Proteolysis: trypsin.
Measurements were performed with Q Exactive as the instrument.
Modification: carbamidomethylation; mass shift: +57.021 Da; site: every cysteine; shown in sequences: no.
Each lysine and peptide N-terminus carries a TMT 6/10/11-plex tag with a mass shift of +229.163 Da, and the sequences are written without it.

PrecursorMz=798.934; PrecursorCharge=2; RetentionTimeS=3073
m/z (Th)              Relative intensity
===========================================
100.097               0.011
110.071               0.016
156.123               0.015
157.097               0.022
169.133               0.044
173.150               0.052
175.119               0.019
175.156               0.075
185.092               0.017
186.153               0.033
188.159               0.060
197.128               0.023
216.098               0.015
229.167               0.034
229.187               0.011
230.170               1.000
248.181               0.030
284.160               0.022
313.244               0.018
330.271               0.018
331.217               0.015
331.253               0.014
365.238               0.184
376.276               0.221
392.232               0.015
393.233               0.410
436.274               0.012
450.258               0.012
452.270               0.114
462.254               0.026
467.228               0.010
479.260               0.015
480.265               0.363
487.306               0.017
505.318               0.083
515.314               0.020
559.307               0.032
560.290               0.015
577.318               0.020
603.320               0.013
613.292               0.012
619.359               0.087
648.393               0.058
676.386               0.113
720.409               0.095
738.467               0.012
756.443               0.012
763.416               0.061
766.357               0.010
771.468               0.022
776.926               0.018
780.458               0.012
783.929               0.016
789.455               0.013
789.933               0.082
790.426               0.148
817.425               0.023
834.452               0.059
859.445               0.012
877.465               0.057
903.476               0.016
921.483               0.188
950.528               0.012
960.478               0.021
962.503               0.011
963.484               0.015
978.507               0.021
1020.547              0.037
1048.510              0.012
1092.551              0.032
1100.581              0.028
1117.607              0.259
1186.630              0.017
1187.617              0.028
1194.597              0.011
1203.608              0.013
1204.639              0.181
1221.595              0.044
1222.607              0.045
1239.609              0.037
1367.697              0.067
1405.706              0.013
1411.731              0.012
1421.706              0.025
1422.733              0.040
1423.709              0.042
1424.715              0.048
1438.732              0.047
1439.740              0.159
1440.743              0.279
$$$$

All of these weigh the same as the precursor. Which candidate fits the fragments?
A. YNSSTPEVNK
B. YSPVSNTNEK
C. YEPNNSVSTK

B, namely YSPVSNTNEK.

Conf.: 99%
Peak assignments: 230.170 [cleaved tag], 393.233 [b1], 480.265 [b2], 1117.607 [y8], 376.276 [y1], 921.483 [y6], 365.238 [a1], 1204.639 [y9], 790.426 [p-17^2], 452.270 [a2], 676.386 [b4], 720.409 [y4], 619.359 [y3], 505.318 [y2], 789.933 [p-18^2], 763.416 [b5], 834.452 [y5], 648.393 [a4], 877.465 [b6], 1222.607 [b9 iso1], 169.133 [PV-28 internal], 1221.595 [b9], 1020.547 [y7], 559.307 [y8^2], 1092.551 [b8], 1100.581 [y8-17], 1187.617 [y9-17], 462.254 [b2-18], 197.128 [PV internal], 817.425 [y5-17], 284.160 [SPV internal], 157.097 [SP-28 internal], 978.507 [b7], 577.318 [b3], 1186.630 [y9-18], 185.092 [SP internal], 487.306 [y2-18], 903.476 [y6-18], 216.098 [NT internal], 859.445 [b6-18], 613.292 [PVSNTN internal]